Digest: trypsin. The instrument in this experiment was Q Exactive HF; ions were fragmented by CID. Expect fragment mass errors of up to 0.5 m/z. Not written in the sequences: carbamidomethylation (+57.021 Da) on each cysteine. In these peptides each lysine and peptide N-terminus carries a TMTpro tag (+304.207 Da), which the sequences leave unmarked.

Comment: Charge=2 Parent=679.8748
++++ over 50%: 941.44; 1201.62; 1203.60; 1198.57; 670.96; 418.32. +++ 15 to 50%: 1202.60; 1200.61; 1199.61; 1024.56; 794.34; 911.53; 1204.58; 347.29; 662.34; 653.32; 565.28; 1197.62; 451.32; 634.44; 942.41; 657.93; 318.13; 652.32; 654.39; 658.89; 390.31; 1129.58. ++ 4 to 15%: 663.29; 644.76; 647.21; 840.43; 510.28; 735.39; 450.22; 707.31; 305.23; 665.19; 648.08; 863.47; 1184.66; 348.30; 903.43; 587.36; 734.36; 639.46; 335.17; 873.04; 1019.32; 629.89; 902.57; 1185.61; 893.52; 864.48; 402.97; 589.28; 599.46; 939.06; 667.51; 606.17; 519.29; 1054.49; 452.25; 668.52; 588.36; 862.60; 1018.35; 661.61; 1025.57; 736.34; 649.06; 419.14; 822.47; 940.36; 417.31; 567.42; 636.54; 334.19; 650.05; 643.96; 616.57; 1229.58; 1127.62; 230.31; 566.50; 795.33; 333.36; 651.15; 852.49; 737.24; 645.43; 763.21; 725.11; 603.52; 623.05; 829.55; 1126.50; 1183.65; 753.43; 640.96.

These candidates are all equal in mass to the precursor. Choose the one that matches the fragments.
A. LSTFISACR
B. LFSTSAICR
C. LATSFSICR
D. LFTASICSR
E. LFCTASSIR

B: LFSTSAICR.

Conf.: very strong, 99%
Peaks accounted for:
* 318.13 = y2-17
* 335.17 = y2
* 390.31 = a1
* 418.32 = b1
* 419.14 = b1 M+1
* 519.29 = y4
* 565.28 = b2
* 589.28 = y5-17
* 606.17 = y5
* 634.44 = b3-18
* 652.32 = b3
* 670.96 = parent-18^2+
* 707.31 = y6
* 735.39 = b4-18
* 736.34 = b4-18 M+1
* 753.43 = b4
* 794.34 = y7
* 795.33 = y7 M+1
* 822.47 = b5-18
* 840.43 = b5
* 893.52 = b6-18
* 911.53 = b6
* 941.44 = y8
* 942.41 = y8 M+1
* 1024.56 = b7
* 1025.57 = b7 M+1
* 1184.66 = b8
* 1185.61 = b8 M+1